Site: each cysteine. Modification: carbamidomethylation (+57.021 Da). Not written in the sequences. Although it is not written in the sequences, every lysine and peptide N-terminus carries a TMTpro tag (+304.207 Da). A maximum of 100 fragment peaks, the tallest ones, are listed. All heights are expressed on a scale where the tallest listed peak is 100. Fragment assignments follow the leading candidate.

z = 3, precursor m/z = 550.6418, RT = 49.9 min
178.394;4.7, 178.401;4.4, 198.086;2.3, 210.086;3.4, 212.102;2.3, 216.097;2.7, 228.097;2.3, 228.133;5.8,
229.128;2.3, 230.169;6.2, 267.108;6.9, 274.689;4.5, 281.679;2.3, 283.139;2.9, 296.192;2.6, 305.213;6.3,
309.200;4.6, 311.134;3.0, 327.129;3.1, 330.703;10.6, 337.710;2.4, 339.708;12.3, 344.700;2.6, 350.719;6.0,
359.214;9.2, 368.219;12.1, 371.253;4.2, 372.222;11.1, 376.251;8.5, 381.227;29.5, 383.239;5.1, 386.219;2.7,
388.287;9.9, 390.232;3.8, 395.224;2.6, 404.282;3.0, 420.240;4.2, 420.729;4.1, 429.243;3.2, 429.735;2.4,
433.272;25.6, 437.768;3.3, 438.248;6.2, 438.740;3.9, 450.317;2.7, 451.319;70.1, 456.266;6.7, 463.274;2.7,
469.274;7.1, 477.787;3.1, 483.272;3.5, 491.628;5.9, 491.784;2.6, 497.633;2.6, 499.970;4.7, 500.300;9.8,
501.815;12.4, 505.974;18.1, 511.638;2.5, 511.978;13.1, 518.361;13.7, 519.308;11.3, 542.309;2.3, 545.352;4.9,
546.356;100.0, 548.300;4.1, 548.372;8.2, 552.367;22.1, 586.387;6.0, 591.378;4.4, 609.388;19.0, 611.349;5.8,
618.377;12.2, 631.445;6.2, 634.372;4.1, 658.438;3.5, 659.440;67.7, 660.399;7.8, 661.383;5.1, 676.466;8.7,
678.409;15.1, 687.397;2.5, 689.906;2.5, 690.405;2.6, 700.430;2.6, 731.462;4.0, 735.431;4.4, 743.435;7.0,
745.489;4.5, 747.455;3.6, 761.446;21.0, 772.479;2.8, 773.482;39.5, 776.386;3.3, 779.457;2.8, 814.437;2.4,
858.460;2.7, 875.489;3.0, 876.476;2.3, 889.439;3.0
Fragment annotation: y1 at 451.319; y2 at 552.367; y3 at 609.388; y4 at 776.386; b1 at 376.251; b2 at 433.272; b3 at 546.356; b4 at 659.440; b5 at 773.482; y3-H2O at 591.378; y3-H2O++ at 296.192; y4-H3PO4 at 678.409; y4-H3PO4++ at 339.708; y5-H3PO4 at 779.457; y5-H3PO4++ at 390.232; a3 at 518.361; a4 at 631.445; a5 at 745.489; internal NT-H2O at 198.086; internal NT at 216.097; internal LN at 228.133; tag ion at 305.213
Candidates, best first:
- AGLLNTS(+79.97)GTK (0.99)
Elemental formula: C56[13C]14H123N14[15N]4O24P; Monoisotopic mass: 1648.9046 Da; Share of listed intensity explained: 50%; Bond coverage: 9 of 9; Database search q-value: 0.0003; Precursor neutral mass: 1648.904 Da

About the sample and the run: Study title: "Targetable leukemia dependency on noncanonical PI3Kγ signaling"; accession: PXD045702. The sample is from Homo sapiens. Sample details: extract: phosphopeptide enrichment (Fe-NTA). Digestion protease: trypsin. Instrument: Orbitrap Fusion Lumos (fragmentation by HCD).